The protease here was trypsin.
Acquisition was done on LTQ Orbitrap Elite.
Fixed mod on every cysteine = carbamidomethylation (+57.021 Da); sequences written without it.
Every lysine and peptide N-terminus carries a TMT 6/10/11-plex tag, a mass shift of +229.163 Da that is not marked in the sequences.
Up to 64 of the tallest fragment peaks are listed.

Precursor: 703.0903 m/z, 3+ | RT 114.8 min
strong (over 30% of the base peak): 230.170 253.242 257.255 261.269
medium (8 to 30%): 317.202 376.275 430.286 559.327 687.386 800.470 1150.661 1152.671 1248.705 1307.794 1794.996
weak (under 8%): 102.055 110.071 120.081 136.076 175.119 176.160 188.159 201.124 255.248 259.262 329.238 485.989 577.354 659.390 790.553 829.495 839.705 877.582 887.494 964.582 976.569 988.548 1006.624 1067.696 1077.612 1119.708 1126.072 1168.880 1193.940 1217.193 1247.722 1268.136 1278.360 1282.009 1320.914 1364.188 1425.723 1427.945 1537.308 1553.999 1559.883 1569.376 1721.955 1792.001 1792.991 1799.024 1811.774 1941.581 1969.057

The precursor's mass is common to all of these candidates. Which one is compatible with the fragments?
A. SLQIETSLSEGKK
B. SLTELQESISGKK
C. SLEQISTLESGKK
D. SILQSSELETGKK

Choice C (SLEQISTLESGKK).

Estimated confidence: secure
Interpreted peaks:
imm E 102.055
tag ion 230.170
b1 317.202
y1 376.275
b2 430.286
b3 559.327
a4 659.390
b4 687.386
y3 790.553
b5 800.470
y4 877.582
b6 887.494
b7 988.548
y5 1006.624
y6 1119.708
y8 1307.794